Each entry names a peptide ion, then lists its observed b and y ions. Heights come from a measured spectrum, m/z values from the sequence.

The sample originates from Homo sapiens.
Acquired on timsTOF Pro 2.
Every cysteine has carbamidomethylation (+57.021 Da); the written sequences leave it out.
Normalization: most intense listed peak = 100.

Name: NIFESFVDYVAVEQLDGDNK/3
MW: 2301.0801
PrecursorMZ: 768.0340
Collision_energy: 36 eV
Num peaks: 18
228.134 8 b2
375.203 74 b3
376.183 34 y3
433.204 43 y4
504.245 49 b4
548.231 79 y5
591.277 42 b5
661.315 74 y6
738.346 26 b6
789.374 48 y7
918.416 45 y8
952.441 100 b8
1017.485 59 y9
1088.522 56 y10
1115.504 36 b9
1187.590 8 y11
1214.573 71 b10
1350.654 83 y12

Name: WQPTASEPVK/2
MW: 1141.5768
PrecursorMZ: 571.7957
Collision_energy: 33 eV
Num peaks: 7
315.145 28 b2
343.234 36 y3
472.277 35 y4
559.309 38 y5
630.346 15 y6
731.393 38 y7
828.446 100 y8

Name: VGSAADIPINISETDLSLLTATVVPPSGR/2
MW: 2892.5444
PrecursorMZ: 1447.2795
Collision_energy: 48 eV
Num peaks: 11
386.203 42 b5
513.278 94 y5
612.346 42 y6
614.314 100 b7
711.415 39 y7
812.462 58 y8
824.451 35 b9
984.547 25 y10
1051.578 51 b11
1297.747 8 y13
1683.844 12 b17

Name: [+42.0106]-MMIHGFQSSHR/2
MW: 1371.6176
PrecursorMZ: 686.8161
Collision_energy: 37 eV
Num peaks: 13
305.099 35 b2
312.178 65 y2
418.183 36 b3
486.242 44 y4
555.242 7 b4
612.263 32 b5
614.300 59 y5
759.332 20 b6
761.369 46 y6
818.390 100 y7
887.390 51 b7
955.449 99 y8
1068.533 35 y9

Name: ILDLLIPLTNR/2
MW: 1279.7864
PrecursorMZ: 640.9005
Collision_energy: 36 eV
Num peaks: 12
227.175 26 b2
342.202 26 b3
390.210 33 y3
455.286 63 b4
503.294 23 y4
568.370 31 b5
600.346 100 y5
713.430 10 y6
826.515 18 y7
939.599 36 y8
1054.625 15 y9
1167.710 20 y10

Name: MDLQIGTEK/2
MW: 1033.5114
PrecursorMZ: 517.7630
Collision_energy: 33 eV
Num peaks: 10
247.075 79 b2
276.155 57 y2
360.159 47 b3
377.203 57 y3
434.225 42 y4
547.309 81 y5
658.323 74 b6
675.367 48 y6
788.451 57 y7
903.478 100 y8

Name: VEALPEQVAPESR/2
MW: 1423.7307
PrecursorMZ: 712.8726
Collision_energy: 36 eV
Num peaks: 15
229.118 29 b2
262.151 19 y2
300.155 100 b3
413.239 15 b4
488.246 17 y4
510.292 17 b5
559.283 47 y5
658.352 10 y6
767.393 19 b7
786.410 15 y7
866.462 19 b8
915.453 23 y8
1012.506 46 y9
1125.590 20 y10
1196.627 7 y11

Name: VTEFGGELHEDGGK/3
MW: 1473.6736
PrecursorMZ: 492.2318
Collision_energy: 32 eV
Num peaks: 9
261.156 100 y3
376.183 55 y4
505.225 54 y5
573.265 65 y11^2
642.284 62 y6
755.368 65 y7
884.411 45 y8
998.454 55 y10
1145.522 32 y11

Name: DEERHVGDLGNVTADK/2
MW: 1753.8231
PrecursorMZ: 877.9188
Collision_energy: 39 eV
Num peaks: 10
262.140 100 y2
333.177 81 y3
530.221 63 b4
667.279 35 b5
704.357 72 y7
766.348 48 b6
817.441 24 y8
1051.480 41 b9
1108.502 56 b10
1422.661 20 b13

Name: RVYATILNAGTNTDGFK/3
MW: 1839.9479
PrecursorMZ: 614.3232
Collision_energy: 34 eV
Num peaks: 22
351.203 16 y3
419.240 19 b3
420.198 22 y8^2
466.230 20 y4
490.277 26 b4
501.790 28 b9^2
512.738 27 y10^2
530.301 4 b10^2
567.277 48 y5
569.280 7 y11^2
591.325 25 b5
681.320 16 y6
704.409 100 b6
782.368 8 y7
817.493 20 b7
839.389 22 y8
910.427 8 y9
931.536 20 b8
1002.573 14 b9
1024.469 30 y10
1059.595 24 b10
1137.553 21 y11